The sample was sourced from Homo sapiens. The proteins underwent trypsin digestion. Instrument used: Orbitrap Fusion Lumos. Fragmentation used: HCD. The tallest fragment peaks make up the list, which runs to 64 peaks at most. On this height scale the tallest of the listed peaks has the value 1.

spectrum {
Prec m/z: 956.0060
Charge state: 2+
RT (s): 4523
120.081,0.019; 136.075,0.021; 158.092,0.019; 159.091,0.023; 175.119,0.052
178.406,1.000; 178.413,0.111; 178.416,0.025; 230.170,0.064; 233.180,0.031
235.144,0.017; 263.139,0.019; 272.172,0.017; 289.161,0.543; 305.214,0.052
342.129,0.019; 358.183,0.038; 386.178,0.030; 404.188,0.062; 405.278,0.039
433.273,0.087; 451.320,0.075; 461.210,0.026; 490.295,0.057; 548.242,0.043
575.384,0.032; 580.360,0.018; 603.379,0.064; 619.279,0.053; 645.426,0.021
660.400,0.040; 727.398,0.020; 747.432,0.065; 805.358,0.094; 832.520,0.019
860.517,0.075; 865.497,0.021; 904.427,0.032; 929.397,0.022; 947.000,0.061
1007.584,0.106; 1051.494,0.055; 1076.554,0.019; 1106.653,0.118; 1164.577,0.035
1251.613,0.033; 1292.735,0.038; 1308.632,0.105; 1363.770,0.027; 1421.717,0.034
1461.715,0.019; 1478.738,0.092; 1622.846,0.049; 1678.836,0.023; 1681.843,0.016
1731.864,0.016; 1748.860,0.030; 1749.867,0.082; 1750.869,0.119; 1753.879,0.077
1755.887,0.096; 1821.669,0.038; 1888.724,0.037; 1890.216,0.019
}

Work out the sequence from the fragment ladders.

From precursor m/z 956.0060 and charge 2+, the neutral mass comes to 1909.997 Da.

y series, reading in from the C-terminus, initial value water plus a proton (19.018):
y1 175.119: +156.101 = R
y? 289.161: +114.042 = tentatively N, or G + G
y? 404.188: +115.027 = tentatively D
y? 461.210: +57.022 = G
y? 548.242: +87.032 = S
y? 619.279: +71.037 = A
y? 805.358: +186.079 = W
y? 904.427: +99.069 = V
y? 1051.494: +147.067 = F
y? 1164.577: +113.083 = L/I
y? 1251.613: +87.036 = S
y? 1308.632: +57.019 = G
y? 1421.717: +113.085 = L/I
y? 1478.738: +57.021 = G
Delta mass, final y ion to intact peptide (MH+): 432.27 = Q with the terminal +304.21

With a proton (1.007) as the starting point, the b ladder from the N-terminus reads:
b1 433.273: +432.266 = Q with the terminal +304.21
b2 490.295: +57.022 = G
b3 603.379: +113.084 = L/I
b4 660.400: +57.021 = G
b5 747.432: +87.032 = S
b6 860.517: +113.085 = L/I
b7 1007.584: +147.067 = F
b8 1106.653: +99.069 = V
b9 1292.735: +186.082 = W
b10 1363.770: +71.035 = A
b? 1622.846: +259.076 = residues left unassigned
The last b ion falls 270.15 short of MH+ minus water, which corresponds to a gap, perhaps N + R

Combined: [TMTpro]-QGLGSLFVWASG(115.027 Da)(114.042 Da)R. These steps give only the mass of each gap. Mass does not tell L from I, so L stands for either.

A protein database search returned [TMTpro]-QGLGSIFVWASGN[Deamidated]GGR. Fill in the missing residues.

- N[Deamidated]: calculated 115.027, observed 115.027
- GG: calculated 114.043, observed 114.042
Peptide mass: 1909.997 Da (calculated).

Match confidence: 99%
Interpreted peaks: 289.161 [y3] | 1106.653 [b8] | 1007.584 [b7] | 1308.632 [y13] | 805.358 [y8] | 1478.738 [y15] | 433.273 [b1] | 860.517 [b6] | 747.432 [b5] | 603.379 [b3] | 404.188 [y4] | 947.000 [parent-H2O²⁺] | 490.295 [b2] | 1051.494 [y10] | 619.279 [y7] | 305.214 [whole tag] | 175.119 [y1] | 1622.846 [b13] | 548.242 [y6] | 660.400 [b4] | 405.278 [a1] | 1292.735 [b9] | 1164.577 [y11] | 1421.717 [y14] | 1251.613 [y12] | 904.427 [y9] | 575.384 [a3] | 386.178 [y4-H2O] | 1363.770 [b10] | 461.210 [y5] | 159.091 [W immonium] | 1461.715 [y15-NH3] | 832.520 [a6] | 120.081 [F immonium] | 158.092 [y1-NH3]